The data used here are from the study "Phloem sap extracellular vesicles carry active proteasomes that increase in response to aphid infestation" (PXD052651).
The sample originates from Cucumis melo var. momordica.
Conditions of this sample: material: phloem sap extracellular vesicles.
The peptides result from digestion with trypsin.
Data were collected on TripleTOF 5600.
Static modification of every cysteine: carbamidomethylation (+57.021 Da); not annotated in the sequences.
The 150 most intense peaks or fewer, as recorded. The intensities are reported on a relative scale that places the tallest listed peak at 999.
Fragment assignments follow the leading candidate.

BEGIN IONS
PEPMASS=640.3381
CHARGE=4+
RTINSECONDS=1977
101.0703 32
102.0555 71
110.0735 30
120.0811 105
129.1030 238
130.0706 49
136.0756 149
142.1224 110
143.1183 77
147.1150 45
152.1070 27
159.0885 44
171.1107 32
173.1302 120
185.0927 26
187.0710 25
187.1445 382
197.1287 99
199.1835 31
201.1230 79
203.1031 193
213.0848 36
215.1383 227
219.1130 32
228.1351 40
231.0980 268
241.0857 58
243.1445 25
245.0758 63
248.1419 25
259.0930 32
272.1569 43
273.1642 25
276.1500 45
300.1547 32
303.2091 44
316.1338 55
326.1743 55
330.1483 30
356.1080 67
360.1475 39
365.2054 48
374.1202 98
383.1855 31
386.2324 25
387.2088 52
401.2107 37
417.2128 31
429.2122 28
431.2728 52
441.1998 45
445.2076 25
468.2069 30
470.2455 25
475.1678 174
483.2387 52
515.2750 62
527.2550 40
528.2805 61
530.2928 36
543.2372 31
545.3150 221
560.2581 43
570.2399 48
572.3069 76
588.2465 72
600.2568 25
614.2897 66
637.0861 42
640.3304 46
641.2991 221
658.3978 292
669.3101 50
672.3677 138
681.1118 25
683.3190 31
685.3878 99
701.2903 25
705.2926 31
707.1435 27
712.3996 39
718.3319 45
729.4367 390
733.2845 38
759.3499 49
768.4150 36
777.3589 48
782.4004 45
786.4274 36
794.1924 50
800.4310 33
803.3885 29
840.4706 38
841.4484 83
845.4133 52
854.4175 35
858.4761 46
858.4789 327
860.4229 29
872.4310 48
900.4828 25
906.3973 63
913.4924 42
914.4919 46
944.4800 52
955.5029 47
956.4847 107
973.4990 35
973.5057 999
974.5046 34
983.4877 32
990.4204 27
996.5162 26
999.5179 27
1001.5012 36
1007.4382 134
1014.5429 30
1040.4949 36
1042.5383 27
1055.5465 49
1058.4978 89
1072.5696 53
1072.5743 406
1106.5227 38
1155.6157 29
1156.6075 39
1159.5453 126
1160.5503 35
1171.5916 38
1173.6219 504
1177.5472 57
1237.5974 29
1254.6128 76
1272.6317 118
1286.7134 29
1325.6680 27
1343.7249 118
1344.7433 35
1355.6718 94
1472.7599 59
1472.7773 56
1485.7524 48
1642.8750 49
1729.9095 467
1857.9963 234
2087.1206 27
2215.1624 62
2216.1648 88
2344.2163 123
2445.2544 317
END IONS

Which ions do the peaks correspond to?
101.0703 (Q immonium); 102.0555 (E immonium); 129.1030 (y1-H2O); 147.1150 (y1); 173.1302 (internal TV-CO); 187.0710 (internal EG); 187.1445 (a2); 197.1287 (b2-H2O); 201.1230 (internal TV); 203.1031 (internal TE-CO); 213.0848 (internal TE-H2O); 215.1383 (b2); 228.1351 (internal LN); 231.0980 (internal TE); 245.0758 (internal ED); 259.0930 (internal EE); 273.1642 (y4++); 300.1547 (internal GLE); 326.1743 (b3-H2O); 356.1080 (internal EED-H2O); 374.1202 (internal EED); 431.2728 (y3); 475.1678 (internal TEED); 545.3150 (y4); 560.2581 (a5); 570.2399 (b5-H2O); 588.2465 (b5); 658.3978 (y5); 672.3677 (y12++); 683.3190 (b6-H2O); 729.4367 (y6); 840.4706 (y7-H2O); 841.4484 (y7-NH3); 858.4789 (y7); 955.5029 (y8-H2O); 956.4847 (y8-NH3); 973.5057 (y8); 974.5046 (y8 isotope); 1055.5465 (y9-NH3); 1072.5743 (y9); 1155.6157 (y10-H2O); 1156.6075 (y10-NH3); 1173.6219 (y10); 1254.6128 (b12-H2O); 1272.6317 (b12); 1286.7134 (y11); 1343.7249 (y12); 1472.7773 (y13); 1642.8750 (y15); 1729.9095 (y16); 1857.9963 (y17); 2215.1624 (y20); 2216.1648 (y20 isotope); 2344.2163 (y21); 2445.2544 (y22)

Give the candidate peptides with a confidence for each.
ITEEDIKSGLEGLTVDEALNQRK 0.99

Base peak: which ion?
m/z 973.5057 is y8: the last 8 residues (DEALNQRK), charge 1+.